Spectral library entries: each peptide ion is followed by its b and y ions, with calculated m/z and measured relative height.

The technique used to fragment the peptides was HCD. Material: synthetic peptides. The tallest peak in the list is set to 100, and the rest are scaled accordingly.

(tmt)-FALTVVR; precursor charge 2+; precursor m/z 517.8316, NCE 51
175.119	80	y_1+
274.187	9	y_2+
373.256	5	y_3+
377.239	54	b_1+
448.276	100	b_2+
474.303	4	y_4+
561.360	62	b_3+
587.388	2	y_5+
658.425	4	y_6+
662.407	22	b_4+
761.476	1	b_5+

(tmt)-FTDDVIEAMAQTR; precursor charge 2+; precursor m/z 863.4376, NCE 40
175.119	57	y_1+
276.167	14	y_2+
377.239	41	b_1+
404.225	10	y_3+
475.262	14	y_4+
478.286	11	b_2+
593.313	40	b_3+
606.303	9	y_5+
677.340	46	y_6+
708.340	100	b_4+
806.383	14	y_7+
807.409	74	b_5+
919.467	13	y_8+
920.493	27	b_6+
1018.535	39	y_9+
1049.535	23	b_7+
1120.572	18	b_8+
1133.562	25	y_10+
1248.589	7	y_11+
1251.613	3	b_9+
1322.650	2	b_10+
1349.637	10	y_12+
1551.756	2	b_12+

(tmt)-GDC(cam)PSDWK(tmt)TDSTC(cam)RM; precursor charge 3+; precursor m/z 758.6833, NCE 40
150.058	3	y_1+
287.192	17	b_1+
306.159	6	y_2+
402.219	100	b_2+
466.190	7	y_3+
562.249	50	b_3+
567.238	4	y_4+
654.270	79	y_5+
702.853	13	b_8++
707.344	36	y_9++
746.334	8	b_5+
769.297	8	y_6+
810.890	25	b_10++
856.900	5	y_12++
861.361	67	b_6+
870.344	9	y_7+
936.916	6	y_13++
984.945	4	b_13++
994.429	8	y_14++
1047.440	5	b_7+

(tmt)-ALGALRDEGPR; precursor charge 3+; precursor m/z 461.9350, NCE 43
175.119	60	y_1+
272.172	13	y_2+
301.207	50	b_1+
329.193	94	y_3+
365.186	3	y_6++
406.271	13	b_6++
414.291	27	b_2+
421.728	2	y_7++
457.246	3	y_8++
458.236	76	y_4+
463.785	38	b_7++
471.313	100	b_3+
485.757	8	y_9++
528.306	33	b_8++
542.350	77	b_4+
556.817	38	b_9++
573.263	34	y_5+
605.343	4	b_10++
655.434	11	b_5+

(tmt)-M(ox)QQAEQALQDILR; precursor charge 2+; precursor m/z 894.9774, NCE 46
175.119	100	y_1+
288.203	18	y_2+
377.206	7	b_1+
401.287	89	y_3+
505.264	4	b_2+
516.314	13	y_4+
633.323	6	b_3+
644.373	6	y_5+
704.360	6	b_4+
757.457	7	y_6+
828.494	10	y_7+
833.402	6	b_5+
956.552	12	y_8+
961.461	2	b_6+
1032.498	2	b_7+
1085.595	6	y_9+
1156.632	8	y_10+
1284.691	3	y_11+
1412.749	4	y_12+

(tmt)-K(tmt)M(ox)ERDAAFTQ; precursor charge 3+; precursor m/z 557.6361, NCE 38
147.076	100	y_1+
248.124	53	y_2+
294.218	6	b_1++
567.821	11	b_5++
603.339	8	b_6++
638.858	33	b_7++
712.392	25	b_8++
762.916	6	b_9++

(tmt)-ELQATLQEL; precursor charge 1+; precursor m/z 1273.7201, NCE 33
359.213	48	b_1+
472.297	48	b_2+
600.355	100	b_3+
671.393	81	b_4+
772.440	95	b_5+
885.524	52	b_6+
1013.583	47	b_7+
1142.625	33	b_8+

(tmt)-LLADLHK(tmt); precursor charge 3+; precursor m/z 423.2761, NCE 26
257.171	78	y_2++
313.713	77	y_3++
343.254	5	b_1+
371.226	2	y_4++
376.276	57	y_1+
446.776	6	b_6++
456.338	6	b_2+
463.287	2	y_6++
513.335	22	y_2+
527.375	6	b_3+
626.419	2	y_3+
642.402	100	b_4+
755.486	26	b_5+

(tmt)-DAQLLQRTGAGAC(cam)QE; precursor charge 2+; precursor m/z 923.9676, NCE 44
148.060	4	y_1+
276.119	5	y_2+
345.197	100	b_1+
416.234	42	b_2+
436.150	5	y_3+
527.814	2	b_7++
544.293	84	b_3+
657.377	40	b_4+
770.461	15	b_5+
898.520	6	b_6+
949.416	2	y_9+
1190.558	2	y_11+
1303.642	1	y_12+
1502.738	4	y_14+

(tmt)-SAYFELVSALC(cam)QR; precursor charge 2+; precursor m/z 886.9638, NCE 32
175.119	50	y_1+
317.202	50	b_1+
388.239	75	b_2+
551.303	75	b_3+
698.371	50	b_4+
734.361	75	y_6+
827.414	100	b_5+
833.430	50	y_7+
940.498	75	b_6+
946.514	75	y_8+
1039.566	75	b_7+
1075.556	50	y_9+
1126.598	25	b_8+
1222.625	75	y_10+
1385.688	50	y_11+
1456.725	50	y_12+

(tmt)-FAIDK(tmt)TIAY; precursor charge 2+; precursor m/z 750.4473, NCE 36
182.081	3	y_1+
253.118	3	y_2+
377.239	60	b_1+
448.276	51	b_2+
517.326	26	b_5++
561.360	30	b_3+
567.850	96	b_6++
624.392	76	b_7++
659.910	56	b_8++
676.387	100	b_4+
824.508	67	y_5+
939.535	29	y_6+
1052.619	23	y_7+
1123.656	37	y_8+
1134.692	5	b_6+